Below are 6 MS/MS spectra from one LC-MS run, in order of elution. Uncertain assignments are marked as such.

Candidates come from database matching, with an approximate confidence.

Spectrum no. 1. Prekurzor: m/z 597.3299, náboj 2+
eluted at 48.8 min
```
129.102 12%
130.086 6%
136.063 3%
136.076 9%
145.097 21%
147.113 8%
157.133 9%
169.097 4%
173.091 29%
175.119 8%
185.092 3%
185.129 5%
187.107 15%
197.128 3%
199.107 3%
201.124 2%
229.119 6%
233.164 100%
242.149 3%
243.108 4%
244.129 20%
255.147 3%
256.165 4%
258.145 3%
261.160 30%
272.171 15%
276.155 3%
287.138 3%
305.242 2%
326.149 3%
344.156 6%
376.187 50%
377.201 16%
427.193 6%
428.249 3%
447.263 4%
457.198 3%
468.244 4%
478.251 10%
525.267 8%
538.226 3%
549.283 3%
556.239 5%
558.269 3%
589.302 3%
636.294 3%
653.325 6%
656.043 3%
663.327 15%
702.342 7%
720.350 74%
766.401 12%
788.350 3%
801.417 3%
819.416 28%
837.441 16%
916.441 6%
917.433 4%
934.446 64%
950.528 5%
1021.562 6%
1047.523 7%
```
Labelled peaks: 147.11 is y1 | 468.24 is y4 | 525.27 is y5 | 653.33 is y6 | 766.40 is y7 | 837.44 is y8 | 950.53 is y9 | 1021.56 is y10 | 173.09 is b2 | 244.13 is b3 | 428.25 is b5 | 129.10 is y1-H2O | 130.09 is y1-NH3 | 636.29 is y6-NH3 | 145.10 is a2 | 243.11 is QGG internal | 256.17 is AAL internal | 344.16 is QGGT internal | 136.08 is Y immonium
Match: TAALALQGGTYK
Est. probability: 99%

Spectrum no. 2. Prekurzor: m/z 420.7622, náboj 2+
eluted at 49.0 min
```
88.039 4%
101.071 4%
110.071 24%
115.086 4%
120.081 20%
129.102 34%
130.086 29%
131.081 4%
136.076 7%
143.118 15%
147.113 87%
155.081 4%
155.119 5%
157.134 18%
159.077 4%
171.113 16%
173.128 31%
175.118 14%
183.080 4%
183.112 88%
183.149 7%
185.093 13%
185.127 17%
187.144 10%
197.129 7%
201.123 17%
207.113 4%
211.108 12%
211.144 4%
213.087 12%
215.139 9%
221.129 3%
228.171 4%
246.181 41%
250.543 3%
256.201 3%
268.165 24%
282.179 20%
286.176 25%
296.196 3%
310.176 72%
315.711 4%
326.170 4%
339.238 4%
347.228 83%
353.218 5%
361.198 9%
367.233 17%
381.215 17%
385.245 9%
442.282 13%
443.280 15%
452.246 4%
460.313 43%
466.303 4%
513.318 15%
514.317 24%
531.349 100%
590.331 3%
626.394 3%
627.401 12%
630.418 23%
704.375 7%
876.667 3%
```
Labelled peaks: 147.11 is y1 | 246.18 is y2 | 347.23 is y3 | 460.31 is y4 | 531.35 is y5 | 630.42 is y6 | 315.71 is y6^2 | 211.11 is b2 | 310.18 is b3 | 381.22 is b4 | 129.10 is y1-H2O | 130.09 is y1-NH3 | 228.17 is y2-H2O | 183.11 is a2 | 282.18 is a3 | 353.22 is a4 | 143.12 is VA-CO internal | 157.13 is AI-CO internal | 171.11 is VA internal | 173.13 is TV-CO internal | 185.13 is AI internal | 187.14 is IT-CO internal | 197.13 is IT-H2O internal | 201.12 is TV internal | 215.14 is IT internal | 268.17 is AIT-H2O internal | 286.18 is AIT internal | 385.25 is VAIT internal
Match: (-18.01)-EVVAITVK
Est. probability: 75%

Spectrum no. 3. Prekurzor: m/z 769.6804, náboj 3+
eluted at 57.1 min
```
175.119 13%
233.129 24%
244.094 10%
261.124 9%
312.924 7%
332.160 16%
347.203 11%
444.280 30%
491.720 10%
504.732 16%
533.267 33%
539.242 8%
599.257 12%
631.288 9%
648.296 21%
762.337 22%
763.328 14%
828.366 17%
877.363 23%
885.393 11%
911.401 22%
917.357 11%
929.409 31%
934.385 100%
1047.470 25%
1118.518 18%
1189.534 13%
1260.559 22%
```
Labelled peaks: 175.12 is y1 | 347.20 is y3 | 533.27 is y5 | 648.30 is y6 | 762.34 is y7 | 877.36 is y8 | 934.39 is y9 | 1047.47 is y10 | 1118.52 is y11 | 244.09 is b3 | 599.26 is b6 | 828.37 is b8 | 929.41 is b9 | 1189.53 is b11 | 1260.56 is b12 | 917.36 is y9-NH3 | 911.40 is b9-H2O | 504.73 is b10-H2O^2 | 233.13 is PY-CO internal | 261.12 is PY internal | 332.16 is PYA internal
Match: AGDFAHTQTPYALGN(+0.98)NDGETAR
Est. probability: 60%
Other candidates: AGDFAHTQTPYALGNN(+0.98)DGETAR, probability 35%
The site of the modification is ambiguous.

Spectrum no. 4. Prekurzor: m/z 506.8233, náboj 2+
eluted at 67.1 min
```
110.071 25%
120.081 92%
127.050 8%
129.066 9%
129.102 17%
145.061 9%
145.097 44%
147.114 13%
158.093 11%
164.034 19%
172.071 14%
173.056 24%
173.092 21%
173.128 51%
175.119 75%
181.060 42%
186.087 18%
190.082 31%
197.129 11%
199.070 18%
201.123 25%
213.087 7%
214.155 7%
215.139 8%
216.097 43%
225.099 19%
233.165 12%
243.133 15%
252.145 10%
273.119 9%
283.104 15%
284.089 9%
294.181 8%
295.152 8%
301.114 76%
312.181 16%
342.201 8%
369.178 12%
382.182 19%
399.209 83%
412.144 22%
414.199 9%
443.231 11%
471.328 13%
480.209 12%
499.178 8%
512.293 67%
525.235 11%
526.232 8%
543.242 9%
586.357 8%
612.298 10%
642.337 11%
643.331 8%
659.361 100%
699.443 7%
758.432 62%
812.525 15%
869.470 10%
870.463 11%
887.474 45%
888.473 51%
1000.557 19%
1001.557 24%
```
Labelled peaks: 147.11 is y1 | 471.33 is y4 | 586.36 is y5 | 699.44 is y6 | 812.53 is y7 | 201.12 is b2 | 129.10 is y1-H2O | 173.13 is a2
Match: TVLIDPVKK
Est. probability: 80%

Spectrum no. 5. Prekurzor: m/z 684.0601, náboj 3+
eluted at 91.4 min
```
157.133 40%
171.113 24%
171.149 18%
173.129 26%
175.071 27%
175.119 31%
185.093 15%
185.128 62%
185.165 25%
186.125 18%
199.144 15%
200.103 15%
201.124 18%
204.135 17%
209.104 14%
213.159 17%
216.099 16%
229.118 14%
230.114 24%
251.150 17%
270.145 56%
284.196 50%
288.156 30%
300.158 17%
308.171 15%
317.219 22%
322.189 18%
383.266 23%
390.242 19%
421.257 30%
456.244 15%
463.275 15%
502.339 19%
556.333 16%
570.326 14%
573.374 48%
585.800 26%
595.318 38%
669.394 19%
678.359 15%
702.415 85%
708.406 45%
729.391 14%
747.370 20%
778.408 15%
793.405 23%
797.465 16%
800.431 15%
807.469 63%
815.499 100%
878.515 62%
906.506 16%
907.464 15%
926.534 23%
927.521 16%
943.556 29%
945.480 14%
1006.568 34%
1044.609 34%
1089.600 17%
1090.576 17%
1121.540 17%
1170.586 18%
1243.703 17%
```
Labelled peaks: 204.14 is y1 | 502.34 is y4 | 573.37 is y5 | 702.42 is y6 | 815.50 is y7 | 943.56 is y8 | 1044.61 is y9 | 1243.70 is y11 | 175.07 is b2 | 288.16 is b3 | 595.32 is b6 | 708.41 is b7 | 807.47 is b8 | 878.52 is b9 | 1006.57 is b10 | 186.13 is y1-H2O | 926.53 is y8-NH3 | 463.28 is y8-H2O^2 | 270.15 is b3-H2O | 1089.60 is b11-H2O | 1090.58 is b11-NH3 | 171.11 is VA internal | 173.13 is SL-CO internal | 185.17 is LV-CO internal | 200.10 is AQ internal | 201.12 is SL internal | 209.10 is AH internal | 213.16 is LV internal | 230.11 is QT internal | 251.15 is HL internal | 284.20 is LVA internal | 308.17 is VAH internal | 322.19 is AHL internal | 421.26 is LVAH internal
Match: SSLVAHLVAQTQLEAKAVK(+57.02)
Est. probability: 40%
Other candidates: SSLVAHLVAQTQLEAK(+57.02)AVK, probability 35%
The site of the modification is ambiguous.

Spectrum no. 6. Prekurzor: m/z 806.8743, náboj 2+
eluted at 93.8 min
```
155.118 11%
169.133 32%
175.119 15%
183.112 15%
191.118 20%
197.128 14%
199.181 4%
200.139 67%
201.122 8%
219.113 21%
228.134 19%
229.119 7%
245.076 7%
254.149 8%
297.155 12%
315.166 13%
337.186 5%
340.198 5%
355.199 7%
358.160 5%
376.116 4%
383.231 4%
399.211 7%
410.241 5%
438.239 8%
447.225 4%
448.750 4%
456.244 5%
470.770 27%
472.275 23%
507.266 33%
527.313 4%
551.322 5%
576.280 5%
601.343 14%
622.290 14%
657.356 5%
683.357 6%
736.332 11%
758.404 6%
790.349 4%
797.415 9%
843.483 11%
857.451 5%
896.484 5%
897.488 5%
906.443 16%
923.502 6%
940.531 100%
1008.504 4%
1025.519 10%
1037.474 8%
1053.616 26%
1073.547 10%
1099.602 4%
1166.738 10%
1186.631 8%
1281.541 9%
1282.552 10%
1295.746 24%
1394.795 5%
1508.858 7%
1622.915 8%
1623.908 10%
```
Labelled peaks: 175.12 is y1 | 507.27 is y4 | 622.29 is y5 | 736.33 is y6 | 906.44 is y8 | 1037.47 is y9 | 1281.54 is y11 | 219.11 is b2 | 447.23 is b4 | 790.35 is y7-NH3 | 191.12 is a2 | 1282.55 is y11 isotope
Match: AFIDEMVANN(+0.98)GFQR
Est. probability: 99%

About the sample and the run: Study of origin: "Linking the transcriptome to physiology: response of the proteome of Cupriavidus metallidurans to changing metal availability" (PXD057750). Organism: Cupriavidus metallidurans CH34. Sample details: medium: Tris-buffered mineral salt medium with sodium gluconate. Digestion was done with trypsin. Measured on Orbitrap Exploris 480 (HCD).